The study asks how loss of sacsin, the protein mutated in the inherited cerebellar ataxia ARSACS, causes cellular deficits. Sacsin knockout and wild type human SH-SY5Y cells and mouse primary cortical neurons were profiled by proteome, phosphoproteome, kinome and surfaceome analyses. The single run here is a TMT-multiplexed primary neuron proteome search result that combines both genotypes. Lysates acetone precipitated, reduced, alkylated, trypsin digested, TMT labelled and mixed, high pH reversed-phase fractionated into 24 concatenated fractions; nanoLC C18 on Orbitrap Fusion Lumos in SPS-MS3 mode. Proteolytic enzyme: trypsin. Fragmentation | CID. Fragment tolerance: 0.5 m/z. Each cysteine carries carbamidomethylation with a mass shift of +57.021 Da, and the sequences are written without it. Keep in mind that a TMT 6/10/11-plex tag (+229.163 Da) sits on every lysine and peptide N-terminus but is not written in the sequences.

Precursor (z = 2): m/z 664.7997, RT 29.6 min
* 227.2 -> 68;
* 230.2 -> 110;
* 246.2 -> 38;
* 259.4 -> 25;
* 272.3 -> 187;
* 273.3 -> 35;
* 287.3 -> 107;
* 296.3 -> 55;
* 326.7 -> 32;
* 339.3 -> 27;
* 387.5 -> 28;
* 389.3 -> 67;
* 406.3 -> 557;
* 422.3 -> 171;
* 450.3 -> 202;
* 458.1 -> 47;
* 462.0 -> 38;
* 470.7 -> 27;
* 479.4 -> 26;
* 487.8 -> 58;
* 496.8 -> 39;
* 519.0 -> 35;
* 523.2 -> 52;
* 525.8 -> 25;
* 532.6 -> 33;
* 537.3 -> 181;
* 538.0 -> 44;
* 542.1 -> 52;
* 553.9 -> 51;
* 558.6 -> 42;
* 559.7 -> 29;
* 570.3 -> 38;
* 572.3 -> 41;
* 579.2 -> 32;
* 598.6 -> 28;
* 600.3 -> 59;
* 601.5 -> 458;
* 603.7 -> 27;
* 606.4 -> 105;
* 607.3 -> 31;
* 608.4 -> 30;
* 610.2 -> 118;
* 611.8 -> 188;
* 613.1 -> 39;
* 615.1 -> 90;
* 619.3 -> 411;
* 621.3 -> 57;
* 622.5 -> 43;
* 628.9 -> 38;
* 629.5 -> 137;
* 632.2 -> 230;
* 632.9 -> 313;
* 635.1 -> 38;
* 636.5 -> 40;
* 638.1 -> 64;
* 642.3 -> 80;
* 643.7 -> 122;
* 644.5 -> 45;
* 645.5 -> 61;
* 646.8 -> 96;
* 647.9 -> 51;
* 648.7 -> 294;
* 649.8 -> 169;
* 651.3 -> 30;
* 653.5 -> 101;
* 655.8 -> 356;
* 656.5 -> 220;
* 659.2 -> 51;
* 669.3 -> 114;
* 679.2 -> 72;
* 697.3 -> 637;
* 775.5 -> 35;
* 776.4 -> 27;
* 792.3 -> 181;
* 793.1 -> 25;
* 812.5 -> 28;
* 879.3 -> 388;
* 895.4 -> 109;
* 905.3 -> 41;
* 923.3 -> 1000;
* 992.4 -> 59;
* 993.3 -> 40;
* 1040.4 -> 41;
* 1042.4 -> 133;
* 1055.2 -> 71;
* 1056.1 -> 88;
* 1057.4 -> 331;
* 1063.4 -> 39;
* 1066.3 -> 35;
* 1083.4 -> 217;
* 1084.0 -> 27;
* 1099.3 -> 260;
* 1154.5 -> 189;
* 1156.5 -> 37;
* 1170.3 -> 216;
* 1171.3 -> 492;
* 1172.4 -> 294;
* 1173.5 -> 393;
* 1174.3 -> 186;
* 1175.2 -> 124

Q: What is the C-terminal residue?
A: Residue: arginine (R).

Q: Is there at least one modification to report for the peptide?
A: No modification to report.

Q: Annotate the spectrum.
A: y2 (246.2), y3 (406.3), y5 (632.2), y6 (792.3), y7 (879.3), y8 (1042.4), b1 (287.3), b2 (450.3), b3 (537.3), b4 (697.3), b6 (923.3), b7 (1083.4), b8 (1154.5), b4-H2O (679.2), b6-H2O (905.3), a2 (422.3), a4 (669.3), a6 (895.4), prec-H2O 2+ (655.8), y6 13C (793.1)

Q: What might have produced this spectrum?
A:
- GYSCPECAR	0.99

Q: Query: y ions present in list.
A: y2, y3, y5, y6, y7 and y8.

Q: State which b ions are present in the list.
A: b1, b2, b3, b4, b6, b7 and b8.